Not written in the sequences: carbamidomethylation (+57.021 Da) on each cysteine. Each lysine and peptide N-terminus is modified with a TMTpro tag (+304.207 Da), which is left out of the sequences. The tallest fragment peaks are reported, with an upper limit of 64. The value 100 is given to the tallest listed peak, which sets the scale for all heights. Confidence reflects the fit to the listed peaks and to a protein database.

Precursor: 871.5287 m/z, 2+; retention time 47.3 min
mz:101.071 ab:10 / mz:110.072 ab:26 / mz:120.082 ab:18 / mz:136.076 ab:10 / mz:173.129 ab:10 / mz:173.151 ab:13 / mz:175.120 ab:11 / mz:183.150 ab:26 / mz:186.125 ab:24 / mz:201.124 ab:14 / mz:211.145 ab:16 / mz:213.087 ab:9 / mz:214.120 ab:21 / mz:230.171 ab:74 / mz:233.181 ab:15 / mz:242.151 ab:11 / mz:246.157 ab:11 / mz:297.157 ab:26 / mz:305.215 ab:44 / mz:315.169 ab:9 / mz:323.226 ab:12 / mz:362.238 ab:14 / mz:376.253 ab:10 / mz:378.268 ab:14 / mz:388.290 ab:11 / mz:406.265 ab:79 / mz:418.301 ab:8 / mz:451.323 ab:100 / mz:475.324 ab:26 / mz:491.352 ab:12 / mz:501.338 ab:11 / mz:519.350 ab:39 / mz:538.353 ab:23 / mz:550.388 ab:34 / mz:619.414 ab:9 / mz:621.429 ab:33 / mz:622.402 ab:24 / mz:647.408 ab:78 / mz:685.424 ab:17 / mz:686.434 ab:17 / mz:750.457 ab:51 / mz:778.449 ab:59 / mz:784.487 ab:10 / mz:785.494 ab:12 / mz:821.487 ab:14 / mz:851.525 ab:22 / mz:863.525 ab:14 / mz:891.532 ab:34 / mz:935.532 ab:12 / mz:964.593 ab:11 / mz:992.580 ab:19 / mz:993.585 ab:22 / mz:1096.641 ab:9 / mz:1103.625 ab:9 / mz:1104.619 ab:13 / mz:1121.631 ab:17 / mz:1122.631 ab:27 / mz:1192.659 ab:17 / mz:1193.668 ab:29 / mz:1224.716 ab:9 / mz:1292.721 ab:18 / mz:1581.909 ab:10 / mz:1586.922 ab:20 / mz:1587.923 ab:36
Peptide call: TIQMLTEAVK
Estimated probability: 99%
Not ruled out: none found
PTMs: only the fixed ones
Elemental formula: C65[13C]14H138N14[15N]4O22S
Calculated monoisotopic mass: 1741.0305 Da
Intensity explained: 50%
Neutral mass: 1741.043 Da
Fragment annotation:
mz:101.071 ab:10 annotation:Imm-Q / mz:110.072 ab:26 annotation:none / mz:120.082 ab:18 annotation:none / mz:136.076 ab:10 annotation:none / mz:173.129 ab:10 annotation:none / mz:173.151 ab:13 annotation:none / mz:175.120 ab:11 annotation:none / mz:183.150 ab:26 annotation:none / mz:186.125 ab:24 annotation:none / mz:201.124 ab:14 annotation:none / mz:211.145 ab:16 annotation:none / mz:213.087 ab:9 annotation:none / mz:214.120 ab:21 annotation:none / mz:230.171 ab:74 annotation:none / mz:233.181 ab:15 annotation:none / mz:242.151 ab:11 annotation:internal-IQ / mz:246.157 ab:11 annotation:none / mz:297.157 ab:26 annotation:none / mz:305.215 ab:44 annotation:cleaved tag / mz:315.169 ab:9 annotation:none / mz:323.226 ab:12 annotation:none / mz:362.238 ab:14 annotation:none / mz:376.253 ab:10 annotation:none / mz:378.268 ab:14 annotation:a(1)+ / mz:388.290 ab:11 annotation:none / mz:406.265 ab:79 annotation:b(1)+ / mz:418.301 ab:8 annotation:none / mz:451.323 ab:100 annotation:y(1)+ / mz:475.324 ab:26 annotation:none / mz:491.352 ab:12 annotation:a(2)+ / mz:501.338 ab:11 annotation:b(2)-H2O+ / mz:519.350 ab:39 annotation:b(2)+ / mz:538.353 ab:23 annotation:none / mz:550.388 ab:34 annotation:y(2)+ / mz:619.414 ab:9 annotation:a(3)+ / mz:621.429 ab:33 annotation:y(3)+ / mz:622.402 ab:24 annotation:none / mz:647.408 ab:78 annotation:b(3)+ / mz:685.424 ab:17 annotation:none / mz:686.434 ab:17 annotation:none / mz:750.457 ab:51 annotation:a(4)+ / mz:778.449 ab:59 annotation:b(4)+ / mz:784.487 ab:10 annotation:none / mz:785.494 ab:12 annotation:none / mz:821.487 ab:14 annotation:none / mz:851.525 ab:22 annotation:y(5)+ / mz:863.525 ab:14 annotation:none / mz:891.532 ab:34 annotation:b(5)+ / mz:935.532 ab:12 annotation:none / mz:964.593 ab:11 annotation:y(6)+ / mz:992.580 ab:19 annotation:b(6)+ / mz:993.585 ab:22 annotation:b(6)+ M+1 / mz:1096.641 ab:9 annotation:none / mz:1103.625 ab:9 annotation:b(7)-H2O+ / mz:1104.619 ab:13 annotation:none / mz:1121.631 ab:17 annotation:b(7)+ / mz:1122.631 ab:27 annotation:none / mz:1192.659 ab:17 annotation:b(8)+ / mz:1193.668 ab:29 annotation:none / mz:1224.716 ab:9 annotation:none / mz:1292.721 ab:18 annotation:none / mz:1581.909 ab:10 annotation:none / mz:1586.922 ab:20 annotation:none / mz:1587.923 ab:36 annotation:none

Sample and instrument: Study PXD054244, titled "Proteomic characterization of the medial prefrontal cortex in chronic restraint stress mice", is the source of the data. Sample from Mus musculus. Experimental condition: material: medial prefrontal cortex. Protease for the digest: trypsin. The data come from Orbitrap Fusion Lumos.